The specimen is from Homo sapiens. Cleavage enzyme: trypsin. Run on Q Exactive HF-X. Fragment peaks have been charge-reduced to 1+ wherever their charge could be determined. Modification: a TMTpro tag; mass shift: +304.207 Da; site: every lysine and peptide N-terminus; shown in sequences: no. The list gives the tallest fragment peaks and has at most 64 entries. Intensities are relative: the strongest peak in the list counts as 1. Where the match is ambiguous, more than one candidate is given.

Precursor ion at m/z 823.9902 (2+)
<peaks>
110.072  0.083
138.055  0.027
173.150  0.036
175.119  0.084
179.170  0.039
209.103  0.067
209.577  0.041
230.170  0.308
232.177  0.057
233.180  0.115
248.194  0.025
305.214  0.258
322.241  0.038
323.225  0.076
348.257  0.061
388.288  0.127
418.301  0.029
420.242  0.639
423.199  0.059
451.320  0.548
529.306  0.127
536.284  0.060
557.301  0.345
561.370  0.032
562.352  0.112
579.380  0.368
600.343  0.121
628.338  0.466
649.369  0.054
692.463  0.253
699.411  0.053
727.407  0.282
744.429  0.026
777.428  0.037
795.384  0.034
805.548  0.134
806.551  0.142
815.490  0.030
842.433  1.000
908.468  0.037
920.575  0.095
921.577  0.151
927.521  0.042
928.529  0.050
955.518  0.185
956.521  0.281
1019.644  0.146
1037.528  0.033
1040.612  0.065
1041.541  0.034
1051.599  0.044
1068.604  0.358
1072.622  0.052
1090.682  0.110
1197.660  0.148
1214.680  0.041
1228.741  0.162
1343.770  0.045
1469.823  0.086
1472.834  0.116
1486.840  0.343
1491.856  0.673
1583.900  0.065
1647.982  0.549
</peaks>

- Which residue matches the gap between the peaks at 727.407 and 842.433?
  The residue mass of aspartate (D) is 115.027, which matches the gap of 115.026.

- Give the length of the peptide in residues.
  The peptide has 9 residues.

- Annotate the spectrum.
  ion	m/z
y1	451.320
y2	579.380
y3	692.463
y4	805.548
y5	920.575
y6	1019.644
y7	1090.682
b1	420.242
b2	557.301
b3	628.338
b4	727.407
b5	842.433
b6	955.518
b7	1068.604
y2-H2O	561.370
y2-NH3	562.352
a2	529.306
a3	600.343
a4	699.411
a6	927.521
a7	1040.612
int. HA	209.103
int. HAVD	423.199
H immonium	110.072
whole tag	305.214

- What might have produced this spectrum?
  #1 DHAVDLIQK	0.99